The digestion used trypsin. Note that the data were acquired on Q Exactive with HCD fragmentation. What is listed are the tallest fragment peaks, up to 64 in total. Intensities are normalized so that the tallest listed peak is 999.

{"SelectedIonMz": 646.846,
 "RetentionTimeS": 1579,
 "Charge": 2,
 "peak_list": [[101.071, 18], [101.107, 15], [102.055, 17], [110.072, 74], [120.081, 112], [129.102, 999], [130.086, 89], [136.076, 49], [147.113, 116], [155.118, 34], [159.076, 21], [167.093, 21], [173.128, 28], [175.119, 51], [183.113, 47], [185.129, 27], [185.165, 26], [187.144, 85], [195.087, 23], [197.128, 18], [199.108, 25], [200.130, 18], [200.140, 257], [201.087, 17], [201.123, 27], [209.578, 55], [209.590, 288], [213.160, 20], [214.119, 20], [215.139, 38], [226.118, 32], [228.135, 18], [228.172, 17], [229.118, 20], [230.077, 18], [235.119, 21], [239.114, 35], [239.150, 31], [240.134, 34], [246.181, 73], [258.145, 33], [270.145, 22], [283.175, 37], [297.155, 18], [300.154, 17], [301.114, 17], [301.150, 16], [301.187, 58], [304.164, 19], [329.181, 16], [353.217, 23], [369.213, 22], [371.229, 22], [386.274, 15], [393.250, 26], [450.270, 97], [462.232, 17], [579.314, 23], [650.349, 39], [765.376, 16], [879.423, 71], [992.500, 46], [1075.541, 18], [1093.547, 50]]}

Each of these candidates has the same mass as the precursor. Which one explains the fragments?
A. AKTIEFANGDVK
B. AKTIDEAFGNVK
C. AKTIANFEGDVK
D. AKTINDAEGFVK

D, that is, AKTINDAEGFVK. b and y ions with a match: 7 for A, 7 for B, 7 for C and 12 for D.

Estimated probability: 99%
Assignments:
101.107 → immonium K
102.055 → immonium E
120.081 → immonium F
129.102 → y(1)-H2O
130.086 → y(1)-NH3
147.113 → y(1)
183.113 → b(2)-NH3
200.140 → b(2)
228.172 → y(2)-H2O
246.181 → y(2)
283.175 → b(3)-H2O
301.114 → int(NDA)
301.187 → b(3)
304.164 → int(GFV)
329.181 → int(TIN)
393.250 → y(3)
450.270 → y(4)
579.314 → y(5)
650.349 → y(6)
765.376 → y(7)
879.423 → y(8)
992.500 → y(9)
1075.541 → y(10)-H2O
1093.547 → y(10)